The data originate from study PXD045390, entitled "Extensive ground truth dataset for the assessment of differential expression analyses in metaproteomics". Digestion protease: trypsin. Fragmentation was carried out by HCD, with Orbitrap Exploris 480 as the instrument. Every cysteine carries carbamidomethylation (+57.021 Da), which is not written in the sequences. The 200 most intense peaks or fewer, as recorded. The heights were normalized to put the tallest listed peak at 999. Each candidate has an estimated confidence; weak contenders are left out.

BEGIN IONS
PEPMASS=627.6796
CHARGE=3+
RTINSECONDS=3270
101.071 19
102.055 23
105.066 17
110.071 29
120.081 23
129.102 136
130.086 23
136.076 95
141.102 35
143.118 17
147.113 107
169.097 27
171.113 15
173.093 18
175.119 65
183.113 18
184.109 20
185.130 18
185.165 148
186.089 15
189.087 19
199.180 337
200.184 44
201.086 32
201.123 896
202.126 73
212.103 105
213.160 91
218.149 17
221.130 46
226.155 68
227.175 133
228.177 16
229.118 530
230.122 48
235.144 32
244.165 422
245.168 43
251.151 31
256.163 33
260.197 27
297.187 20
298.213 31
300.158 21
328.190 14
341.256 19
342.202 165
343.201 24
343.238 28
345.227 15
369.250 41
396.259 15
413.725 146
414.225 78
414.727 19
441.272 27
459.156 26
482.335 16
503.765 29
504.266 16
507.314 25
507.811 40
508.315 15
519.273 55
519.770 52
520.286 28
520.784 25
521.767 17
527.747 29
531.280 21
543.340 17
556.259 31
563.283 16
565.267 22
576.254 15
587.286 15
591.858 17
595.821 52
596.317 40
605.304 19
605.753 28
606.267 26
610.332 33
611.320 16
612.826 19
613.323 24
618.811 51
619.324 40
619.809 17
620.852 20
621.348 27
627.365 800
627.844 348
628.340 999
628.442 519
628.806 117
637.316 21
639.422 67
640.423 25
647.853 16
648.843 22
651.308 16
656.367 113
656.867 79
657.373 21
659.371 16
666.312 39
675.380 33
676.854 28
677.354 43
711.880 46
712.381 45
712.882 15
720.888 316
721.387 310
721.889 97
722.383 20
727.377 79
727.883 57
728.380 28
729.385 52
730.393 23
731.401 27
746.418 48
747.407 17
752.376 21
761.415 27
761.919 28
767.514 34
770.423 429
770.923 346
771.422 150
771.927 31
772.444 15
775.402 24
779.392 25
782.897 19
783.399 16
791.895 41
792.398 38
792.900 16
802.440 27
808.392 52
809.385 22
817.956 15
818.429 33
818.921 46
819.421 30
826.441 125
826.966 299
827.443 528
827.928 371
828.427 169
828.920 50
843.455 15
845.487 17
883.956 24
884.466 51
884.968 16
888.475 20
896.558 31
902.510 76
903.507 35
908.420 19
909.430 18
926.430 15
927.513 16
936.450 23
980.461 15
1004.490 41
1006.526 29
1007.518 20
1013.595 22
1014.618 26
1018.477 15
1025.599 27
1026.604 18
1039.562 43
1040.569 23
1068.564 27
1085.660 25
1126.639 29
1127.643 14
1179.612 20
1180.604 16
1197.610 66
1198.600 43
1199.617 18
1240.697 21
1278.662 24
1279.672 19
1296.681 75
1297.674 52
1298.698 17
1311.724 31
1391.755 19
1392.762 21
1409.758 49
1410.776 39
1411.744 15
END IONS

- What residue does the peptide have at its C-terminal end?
  Residue: lysine (K).

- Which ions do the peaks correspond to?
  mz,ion
147.113,y1
244.165,y2
343.238,y3
639.422,y6
767.514,y7
896.558,y8
1025.599,y9
1126.639,y10
1240.697,y11
620.852,y11(2+)
1311.724,y12
656.367,y12(2+)
720.888,y13(2+)
770.423,y14(2+)
826.966,y15(2+)
229.118,b2
342.202,b3
441.272,b4
129.102,y1-18
130.086,y1-17
226.155,y2-18
647.853,y12-17(2+)
711.880,y13-18(2+)
761.415,y14-18(2+)
817.956,y15-18(2+)
201.123,a2
141.102,int. PA-28
169.097,int. PA
173.093,int. EA-28
185.165,int. IV-28
186.089,int. AN
201.086,int. EA
213.160,int. IV
300.158,int. VEA
396.259,int. PAKV
102.055,imm. E
202.126,a2 iso1
230.122,b2 iso1
245.168,y2 iso1
621.348,y11(2+) iso1
640.423,y6 iso1
656.867,y12(2+) iso1
657.373,y12(2+) iso2
712.381,y13-18(2+) iso1
712.882,y13-18(2+) iso2
721.387,y13(2+) iso1
721.889,y13(2+) iso2
761.919,y14-18(2+) iso1
770.923,y14(2+) iso1
771.422,y14(2+) iso2
771.927,y14(2+) iso3
1026.604,y9 iso1
1127.643,y10 iso1

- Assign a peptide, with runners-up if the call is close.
  DIIVEANTEEKPAKVPK
Certainty: confident
Likely also present: IIAETGAGQHGVASATVAAR/3 at m/z 627.34, with y1 175.119, b2 227.175, b3 298.213, y7 675.380, y8 746.418, y9 845.487, y10 902.510, y11 1039.562